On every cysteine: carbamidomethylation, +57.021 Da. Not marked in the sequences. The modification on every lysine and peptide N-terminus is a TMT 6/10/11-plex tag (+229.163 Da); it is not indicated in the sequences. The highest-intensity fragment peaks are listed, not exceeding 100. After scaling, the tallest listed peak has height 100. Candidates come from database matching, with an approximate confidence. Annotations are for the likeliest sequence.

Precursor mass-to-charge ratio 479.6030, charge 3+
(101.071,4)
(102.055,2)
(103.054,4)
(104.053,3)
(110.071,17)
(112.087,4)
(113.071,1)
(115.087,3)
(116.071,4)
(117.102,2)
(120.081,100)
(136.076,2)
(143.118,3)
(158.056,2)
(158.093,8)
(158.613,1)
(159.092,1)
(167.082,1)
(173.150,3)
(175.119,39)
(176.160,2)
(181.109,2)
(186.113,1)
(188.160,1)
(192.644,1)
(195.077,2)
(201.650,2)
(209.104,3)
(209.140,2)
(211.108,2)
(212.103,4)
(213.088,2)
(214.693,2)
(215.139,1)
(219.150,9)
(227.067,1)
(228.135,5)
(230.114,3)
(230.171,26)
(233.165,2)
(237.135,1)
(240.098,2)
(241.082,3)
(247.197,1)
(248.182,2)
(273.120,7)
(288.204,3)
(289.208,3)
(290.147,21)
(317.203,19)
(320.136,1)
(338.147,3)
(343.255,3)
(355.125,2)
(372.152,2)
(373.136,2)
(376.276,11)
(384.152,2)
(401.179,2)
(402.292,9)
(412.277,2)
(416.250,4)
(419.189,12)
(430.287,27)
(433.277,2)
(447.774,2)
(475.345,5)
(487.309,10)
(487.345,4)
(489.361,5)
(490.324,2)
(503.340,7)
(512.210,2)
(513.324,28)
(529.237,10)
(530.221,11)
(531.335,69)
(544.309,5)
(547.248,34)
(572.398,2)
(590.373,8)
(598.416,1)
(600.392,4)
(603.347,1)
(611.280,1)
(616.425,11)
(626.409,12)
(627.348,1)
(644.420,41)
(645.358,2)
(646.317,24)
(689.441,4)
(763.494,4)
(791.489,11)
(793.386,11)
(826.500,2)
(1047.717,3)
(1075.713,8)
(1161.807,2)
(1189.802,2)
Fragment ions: {"immonium F": 120.081, "b3": 531.335, "b4": 644.420, "y1": 175.119, "y4": 547.248, "b3-H2O": 513.324, "b2": 430.287, "intact tag": 230.171, "y5": 646.317, "y2": 290.147, "b1": 317.203, "y3": 419.189, "b4-H2O": 626.409, "y4-NH3": 530.221, "y6": 793.386, "a4": 616.425, "b5": 791.489, "y4-H2O": 529.237, "a2": 402.292, "y1-NH3": 158.093, "a3": 503.340, "y2-NH3": 273.120, "int. VQ": 228.135, "a5": 763.494, "immonium Q": 101.071, "immonium R-NH3": 112.087, "a1": 289.208, "int. QED-H2O": 355.125, "y3-H2O": 401.179, "immonium E": 102.055, "int. QED": 373.136, "b2-H2O": 412.277, "int. IT": 215.139}
Matches:
1. SITLFVQEDR 99%
Modifications: only the fixed ones | Monoisotopic mass: 1435.7874 Da | Error: -0.1 ppm | Matched intensity: 73% | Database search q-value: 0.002 | Protein's organism: Homo sapiens | Order not fixed by the main ion series: none

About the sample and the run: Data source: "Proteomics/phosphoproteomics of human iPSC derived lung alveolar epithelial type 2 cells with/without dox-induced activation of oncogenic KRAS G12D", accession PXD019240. This sample is of Homo sapiens origin. Experimental condition: strain: iPSC line with NKX2-1 GFP and SFTPC tdTomato reporters; material: iPSC-derived alveolar epithelial type 2 cells; genotype: doxycycline-inducible KRAS G12D in AAVS1; extract: whole proteome; tmt mix: doxycycline vs vehicle. Proteins were proteolysed with trypsin. Acquisition was done on Q Exactive HF-X. Processing: isotope clusters collapsed and converted to charge 1; other peaks left as measured.